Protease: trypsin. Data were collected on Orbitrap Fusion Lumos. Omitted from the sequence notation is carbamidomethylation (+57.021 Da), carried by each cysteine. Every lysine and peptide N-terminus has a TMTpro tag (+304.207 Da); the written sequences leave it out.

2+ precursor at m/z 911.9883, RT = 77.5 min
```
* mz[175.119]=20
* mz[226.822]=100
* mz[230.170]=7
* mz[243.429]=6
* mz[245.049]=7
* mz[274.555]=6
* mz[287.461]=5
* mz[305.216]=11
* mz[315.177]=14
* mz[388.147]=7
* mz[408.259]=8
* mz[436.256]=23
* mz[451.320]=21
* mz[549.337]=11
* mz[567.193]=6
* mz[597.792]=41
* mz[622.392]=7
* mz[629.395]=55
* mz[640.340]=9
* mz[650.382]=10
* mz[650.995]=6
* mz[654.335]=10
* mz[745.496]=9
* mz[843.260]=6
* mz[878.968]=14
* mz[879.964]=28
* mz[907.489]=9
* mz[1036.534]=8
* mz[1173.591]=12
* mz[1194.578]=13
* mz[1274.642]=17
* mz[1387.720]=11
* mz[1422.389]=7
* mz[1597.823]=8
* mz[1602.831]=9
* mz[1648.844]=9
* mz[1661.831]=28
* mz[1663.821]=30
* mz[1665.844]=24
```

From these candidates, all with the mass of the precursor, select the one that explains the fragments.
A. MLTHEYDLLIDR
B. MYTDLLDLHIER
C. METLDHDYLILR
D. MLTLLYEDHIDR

Answer A: MLTHEYDLLIDR. Matched b and y ions per candidate: 14 for A, 4 for B, 4 for C and 8 for D.

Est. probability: 0.99
Peak labels: 175.119 [y1], 305.216 [tag ion], 408.259 [a1], 436.256 [b1], 549.337 [b2], 597.792 [b7^2], 622.392 [a3], 629.395 [y5], 650.382 [b3], 654.335 [b8^2], 907.489 [y7], 1036.534 [y8], 1173.591 [y9], 1194.578 [b7], 1274.642 [y10], 1387.720 [y11], 1648.844 [b11]